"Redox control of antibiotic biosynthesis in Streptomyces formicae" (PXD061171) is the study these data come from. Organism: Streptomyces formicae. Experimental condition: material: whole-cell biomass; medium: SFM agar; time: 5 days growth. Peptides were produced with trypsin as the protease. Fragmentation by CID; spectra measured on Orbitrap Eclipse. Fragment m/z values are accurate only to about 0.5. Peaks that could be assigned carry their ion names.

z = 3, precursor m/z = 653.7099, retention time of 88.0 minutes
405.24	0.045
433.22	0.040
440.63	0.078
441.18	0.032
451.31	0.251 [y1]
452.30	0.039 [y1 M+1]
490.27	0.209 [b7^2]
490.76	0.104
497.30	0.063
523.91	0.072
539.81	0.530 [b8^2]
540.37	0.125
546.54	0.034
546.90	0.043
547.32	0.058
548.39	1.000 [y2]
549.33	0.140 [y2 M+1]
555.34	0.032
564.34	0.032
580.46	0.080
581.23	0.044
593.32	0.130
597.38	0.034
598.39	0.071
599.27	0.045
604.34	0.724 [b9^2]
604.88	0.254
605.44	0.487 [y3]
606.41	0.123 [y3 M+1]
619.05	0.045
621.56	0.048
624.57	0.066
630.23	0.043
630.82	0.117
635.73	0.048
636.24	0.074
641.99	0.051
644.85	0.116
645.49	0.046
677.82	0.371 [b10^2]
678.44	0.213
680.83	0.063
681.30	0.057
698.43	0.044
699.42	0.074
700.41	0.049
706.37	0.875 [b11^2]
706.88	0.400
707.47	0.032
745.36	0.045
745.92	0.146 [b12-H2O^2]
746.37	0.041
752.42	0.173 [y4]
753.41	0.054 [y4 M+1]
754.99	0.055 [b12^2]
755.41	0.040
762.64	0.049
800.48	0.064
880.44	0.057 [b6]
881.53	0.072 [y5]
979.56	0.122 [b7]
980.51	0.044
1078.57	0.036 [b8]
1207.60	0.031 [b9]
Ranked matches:
* [+304.2071]-GNSFVAVVEFGPK[+304.2071] - 99%
Elemental formula: C79[13C]14H145N17[15N]4O24 | Precursor error: -2.2 ppm | Matched intensity: 63% | Cleavages seen: 7 of 12 | Order not fixed by the main ion series: G1-A6